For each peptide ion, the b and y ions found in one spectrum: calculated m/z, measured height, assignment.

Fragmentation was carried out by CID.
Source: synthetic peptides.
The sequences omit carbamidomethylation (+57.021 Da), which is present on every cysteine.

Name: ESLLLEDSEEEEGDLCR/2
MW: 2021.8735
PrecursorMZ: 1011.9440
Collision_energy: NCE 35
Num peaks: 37
330.166 5 b3
335.150 14 y2
443.250 9 b4
448.234 43 y3
504.209 1 y8^2+
556.334 13 b5
563.261 17 y4
612.246 3 y10^2+
620.282 98 y5
669.759 5 y11^2+
685.377 15 b6
734.281 5 y12^2+
749.325 82 y6
790.823 19 y13^2+
800.404 20 b7
847.365 25 y14^2+
878.367 66 y7
887.436 9 b8
903.907 20 y15^2+
947.423 18 y16^2+
1007.410 1 y8
1016.478 3 b9
1136.452 27 y9
1145.521 28 b10
1223.484 58 y10
1274.563 30 b11
1338.511 100 y11
1403.606 30 b12
1460.627 9 b13
1467.554 98 y12
1575.654 16 b14
1580.638 49 y13
1688.739 9 b15
1693.722 7 y14
1806.806 1 y15
1848.769 12 b16
1893.838 1 y16

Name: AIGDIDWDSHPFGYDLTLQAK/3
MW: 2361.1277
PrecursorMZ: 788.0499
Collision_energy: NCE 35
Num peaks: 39
230.150 1 y4^2+
242.150 2 b3
346.208 2 y3
357.177 25 b4
459.293 4 y4
470.261 22 b5
476.261 1 y8^2+
555.746 1 b10^2+
560.340 10 y5
578.306 1 y10^2+
585.288 14 b6
604.273 2 b11^2+
626.832 38 y11^2+
673.424 16 y6
677.807 5 b12^2+
695.362 19 y12^2+
706.318 6 b13^2+
738.878 64 y13^2+
771.367 27 b7
788.451 1 y7
796.391 24 y14^2+
845.363 12 b15^2+
886.394 14 b8
889.431 100 y15^2+
951.515 6 y8
952.429 6 b17^2+
973.426 5 b9
1008.536 11 y9
1073.000 3 b19^2+
1110.485 13 b10
1146.053 1 y20^2+
1155.604 4 y10
1207.538 1 b11
1252.657 20 y11
1354.606 1 b12
1389.716 2 y12
1476.748 4 y13
1591.775 1 y14
1777.854 1 y15

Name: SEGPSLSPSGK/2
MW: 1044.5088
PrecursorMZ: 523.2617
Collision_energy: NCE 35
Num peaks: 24
147.113 1 y1
204.134 1 y2
217.082 27 b2
238.129 1 y5^2+
274.103 9 b3
291.166 2 y3
338.187 1 y7^2+
371.156 1 b4
386.714 24 y8^2+
388.219 25 y4
415.224 92 y9^2+
458.188 3 b5
475.251 53 y5
479.746 3 y10^2+
571.272 15 b6
588.335 9 y6
658.304 9 b7
675.367 8 y7
755.357 1 b8
772.420 26 y8
829.441 100 y9
842.389 2 b9
899.411 1 b10
958.484 1 y10

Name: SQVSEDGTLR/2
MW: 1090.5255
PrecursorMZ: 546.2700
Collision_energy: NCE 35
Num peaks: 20
175.119 2 y1
216.098 56 b2
281.153 1 y5^2+
288.203 4 y2
315.166 30 b3
389.190 2 y7^2+
389.251 2 y3
402.198 5 b4
438.725 1 y8^2+
446.272 9 y4
502.754 1 y9^2+
531.241 4 b5
561.299 16 y5
646.268 7 b6
690.342 15 y6
703.289 1 b7
777.374 97 y7
804.337 2 b8
876.442 100 y8
917.421 2 b9

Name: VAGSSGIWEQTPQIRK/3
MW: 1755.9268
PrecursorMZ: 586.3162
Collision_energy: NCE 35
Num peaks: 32
171.113 1 b2
228.134 1 b3
303.214 1 y2
315.166 1 b4
321.208 1 y5^2+
371.732 1 y6^2+
402.198 1 b5
416.298 1 y3
435.761 1 y7^2+
459.220 1 b6
500.283 1 y8^2+
544.357 1 y4
572.304 1 b7
593.322 1 y9^2+
641.409 1 y5
649.864 1 y10^2+
678.375 4 y11^2+
721.891 8 y12^2+
742.457 1 y6
758.383 1 b8
765.407 4 y13^2+
793.918 100 y14^2+
805.918 1 b15^2+
829.436 25 y15^2+
870.516 1 y7
887.426 1 b9
999.558 1 y8
1015.484 1 b10
1116.532 1 b11
1185.637 1 y9
1298.722 1 y10
1355.743 1 y11

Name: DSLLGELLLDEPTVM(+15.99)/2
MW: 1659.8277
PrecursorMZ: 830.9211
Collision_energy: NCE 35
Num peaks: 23
265.122 3 y2
316.150 5 b3
366.169 2 y3
429.234 9 b4
463.222 52 y4
486.256 2 b5
592.265 31 y5
615.298 21 b6
707.292 78 y6
728.383 34 b7
820.376 67 y7
841.467 33 b8
933.460 35 y8
954.551 100 b9
1046.544 36 y9
1069.578 44 b10
1175.586 1 y10
1198.620 43 b11
1232.608 18 y11
1295.673 1 b12
1345.692 3 y12
1396.721 4 b13
1495.789 45 b14

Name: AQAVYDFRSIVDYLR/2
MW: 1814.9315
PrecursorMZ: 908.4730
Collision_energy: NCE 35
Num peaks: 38
271.140 3 b3
288.203 1 y2
370.208 2 b4
433.243 1 y7^2+
451.266 88 y3
476.238 1 b8^2+
511.293 1 y8^2+
533.272 1 b5
566.293 6 y4
576.296 3 b10^2+
584.827 60 y9^2+
625.830 1 b11^2+
642.341 2 y10^2+
648.299 3 b6
665.362 5 y5
683.344 1 b12^2+
723.872 3 y11^2+
764.875 2 b13^2+
773.407 6 y12^2+
778.446 6 y6
795.367 1 b7
808.925 8 y13^2+
821.417 1 b14^2+
865.478 18 y7
872.954 1 y14^2+
951.468 6 b8
1021.579 2 y8
1038.500 2 b9
1151.584 9 b10
1168.647 10 y9
1250.653 7 b11
1283.674 1 y10
1365.680 100 b12
1446.738 1 y11
1528.743 6 b13
1545.806 1 y12
1616.843 1 y13
1641.827 7 b14

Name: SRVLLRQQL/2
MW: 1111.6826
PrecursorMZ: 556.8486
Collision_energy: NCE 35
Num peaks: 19
244.140 31 b2
260.160 4 y2
285.192 3 b5^2+
329.206 2 y5^2+
343.209 7 b3
363.243 37 b6^2+
388.219 6 y3
427.272 74 b7^2+
456.293 26 b4
491.301 100 b8^2+
513.333 26 y8^2+
544.320 25 y4
569.377 48 b5
657.404 38 y5
725.478 20 b6
770.488 43 y6
853.537 6 b7
869.557 77 y7
981.595 2 b8

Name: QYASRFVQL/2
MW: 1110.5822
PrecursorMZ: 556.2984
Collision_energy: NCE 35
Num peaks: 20
260.160 61 y2
292.129 16 b2
359.229 10 y3
363.166 8 b3
375.219 7 y6^2+
377.188 1 b6^2+
410.737 4 y7^2+
426.722 11 b7^2+
450.198 2 b4
490.751 100 b8^2+
492.269 4 y8^2+
506.297 8 y4
606.299 5 b5
662.398 9 y5
749.430 22 y6
753.368 8 b6
820.468 49 y7
852.436 56 b7
980.495 2 b8
983.531 2 y8